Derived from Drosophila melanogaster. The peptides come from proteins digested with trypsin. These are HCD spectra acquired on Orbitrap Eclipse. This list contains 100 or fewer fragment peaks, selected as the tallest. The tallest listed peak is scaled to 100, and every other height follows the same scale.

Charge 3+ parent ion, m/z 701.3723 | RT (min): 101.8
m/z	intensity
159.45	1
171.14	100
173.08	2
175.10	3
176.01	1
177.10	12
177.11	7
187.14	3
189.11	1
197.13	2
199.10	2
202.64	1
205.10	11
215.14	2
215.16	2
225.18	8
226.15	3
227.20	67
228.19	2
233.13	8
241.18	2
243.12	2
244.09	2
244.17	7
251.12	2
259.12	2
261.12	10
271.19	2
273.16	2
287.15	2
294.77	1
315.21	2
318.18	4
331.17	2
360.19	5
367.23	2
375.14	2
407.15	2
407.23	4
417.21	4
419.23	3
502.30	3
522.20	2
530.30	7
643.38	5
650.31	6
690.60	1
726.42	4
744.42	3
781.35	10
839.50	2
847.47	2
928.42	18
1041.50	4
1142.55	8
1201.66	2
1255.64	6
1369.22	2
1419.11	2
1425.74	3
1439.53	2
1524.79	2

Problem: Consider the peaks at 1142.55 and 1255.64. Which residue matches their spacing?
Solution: A gap of 113.09 fits leucine or isoleucine (L/I), residue mass 113.08.

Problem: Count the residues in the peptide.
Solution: A total of 18 residues.

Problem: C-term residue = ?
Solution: Lysine (K)

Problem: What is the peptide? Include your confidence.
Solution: GFLPYVGIITIFMNEYPK
Assignment confidence: 0.99

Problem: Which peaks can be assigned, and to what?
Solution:
177.10,a2
205.10,b2
226.15,y2-H2O
244.17,y2
318.18,b3
360.19,int. PYV
375.14,int. MNE
407.15,int. NEY
407.23,y3
417.21,int. PYVG
522.20,int. FMNE
530.30,int. PYVGI
643.38,int. PYVGII
650.31,y5
781.35,y6
847.47,b8
928.42,y7
1041.50,y8
1142.55,y9
1255.64,y10
1425.74,y12

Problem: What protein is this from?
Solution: Signal peptidase complex catalytic subunit SEC11 (twr, Q3YMT4), residues 150 to 167.